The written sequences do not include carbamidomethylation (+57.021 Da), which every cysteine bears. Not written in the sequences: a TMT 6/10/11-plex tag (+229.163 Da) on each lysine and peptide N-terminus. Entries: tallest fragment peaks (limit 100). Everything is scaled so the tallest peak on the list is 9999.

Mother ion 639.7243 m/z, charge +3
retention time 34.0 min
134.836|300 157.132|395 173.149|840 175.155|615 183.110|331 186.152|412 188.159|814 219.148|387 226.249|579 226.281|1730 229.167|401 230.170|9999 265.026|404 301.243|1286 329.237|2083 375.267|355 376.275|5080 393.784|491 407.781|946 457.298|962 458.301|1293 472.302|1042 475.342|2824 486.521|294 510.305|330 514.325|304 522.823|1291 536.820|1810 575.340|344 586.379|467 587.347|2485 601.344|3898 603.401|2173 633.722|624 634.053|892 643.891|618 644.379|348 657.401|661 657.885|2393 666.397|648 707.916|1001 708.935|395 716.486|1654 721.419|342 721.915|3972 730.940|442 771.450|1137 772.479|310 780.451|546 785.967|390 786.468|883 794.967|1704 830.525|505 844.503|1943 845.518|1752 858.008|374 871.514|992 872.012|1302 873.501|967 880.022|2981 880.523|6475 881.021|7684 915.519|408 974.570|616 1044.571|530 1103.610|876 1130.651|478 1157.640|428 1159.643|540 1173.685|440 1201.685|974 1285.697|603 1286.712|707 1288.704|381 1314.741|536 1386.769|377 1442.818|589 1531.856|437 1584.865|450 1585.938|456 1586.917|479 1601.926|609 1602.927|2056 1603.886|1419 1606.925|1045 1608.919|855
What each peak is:
  230.170 cleaved tag
  301.243 a1
  329.237 b1
  376.275 y1
  407.781 b3++
  457.298 b2
  472.302 b4++
  475.342 y2
  536.820 b5++
  586.379 y3-NH3
  601.344 b6++
  603.401 y3
  633.722 precursor-H2O+++
  634.053 precursor-NH3+++
  657.885 b7++
  716.486 y4
  721.915 b8++
  730.940 y8++
  771.450 b9++
  785.967 y9-H2O++
  794.967 y9++
  974.570 y6
  1103.610 y7
  1173.685 a6
  1201.685 b6
  1442.818 b8
Suggested sequence: VQKEEELQVK
Reliability: confident, 99%
Modifications: only the fixed ones
Theoretical neutral mass: 1916.1551 Da
Precursor error: -2.1 ppm
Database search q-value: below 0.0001
Species: Homo sapiens
Precursor neutral mass: 1916.151 Da

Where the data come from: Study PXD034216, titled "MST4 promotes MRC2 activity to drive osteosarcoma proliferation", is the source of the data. Sample organism: Homo sapiens. Sample conditions: strain: SaOS-2; material: osteosarcoma cells; tmt mix: MST4 overexpression and empty vector control, three replicates each. Proteolytic enzyme: trypsin. Run on Orbitrap Fusion, fragmented with HCD.